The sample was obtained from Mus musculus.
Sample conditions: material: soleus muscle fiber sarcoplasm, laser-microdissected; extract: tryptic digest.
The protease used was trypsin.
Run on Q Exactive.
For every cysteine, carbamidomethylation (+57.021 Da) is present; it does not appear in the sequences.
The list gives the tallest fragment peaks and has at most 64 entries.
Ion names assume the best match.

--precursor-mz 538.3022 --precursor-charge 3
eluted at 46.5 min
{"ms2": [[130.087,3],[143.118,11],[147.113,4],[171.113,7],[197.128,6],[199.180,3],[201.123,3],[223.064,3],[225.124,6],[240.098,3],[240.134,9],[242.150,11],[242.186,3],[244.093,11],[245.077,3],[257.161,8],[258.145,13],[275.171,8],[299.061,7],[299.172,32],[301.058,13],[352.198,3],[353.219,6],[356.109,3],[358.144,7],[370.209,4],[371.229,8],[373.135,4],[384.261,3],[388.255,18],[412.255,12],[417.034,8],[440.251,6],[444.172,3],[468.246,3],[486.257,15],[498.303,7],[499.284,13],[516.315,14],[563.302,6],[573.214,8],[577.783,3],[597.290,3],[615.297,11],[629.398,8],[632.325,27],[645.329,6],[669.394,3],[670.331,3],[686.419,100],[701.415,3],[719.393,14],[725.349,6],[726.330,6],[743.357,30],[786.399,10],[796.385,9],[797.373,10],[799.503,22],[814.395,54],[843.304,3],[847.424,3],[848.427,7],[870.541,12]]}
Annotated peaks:
* 130.087 = y1-17
* 143.118 = internal IG-28
* 147.113 = y1
* 171.113 = internal IG
* 242.150 = internal IQ
* 242.186 = b2
* 245.077 = internal ED
* 257.161 = y2-18
* 258.145 = y2-17
* 275.171 = y2
* 299.172 = internal GIQ
* 353.219 = b3-18
* 370.209 = internal QLQ
* 371.229 = b3
* 373.135 = internal DEQ
* 388.255 = y3
* 412.255 = internal IGIQ
* 444.172 = internal DEQA
* 468.246 = b4-18
* 486.257 = b4
* 498.303 = y4-18
* 499.284 = y4-17
* 516.315 = y4
* 597.290 = b5-18
* 615.297 = b5
* 629.398 = y5
* 669.394 = y6-17
* 686.419 = y6
* 725.349 = b6-18
* 726.330 = b6-17
* 743.357 = b6
* 786.399 = a7
* 796.385 = b7-18
* 797.373 = b7-17
* 799.503 = y7
* 814.395 = b7
* 870.541 = y8
Shortlist:
  KIEDEQAIGIQLQK: very strong, 99%
Mods: none
Explained intensity: 74%
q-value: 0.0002
Taxon: Mus musculus
Cleavage: one end was not made by the enzyme
Order not shown by the fragments: K1-I2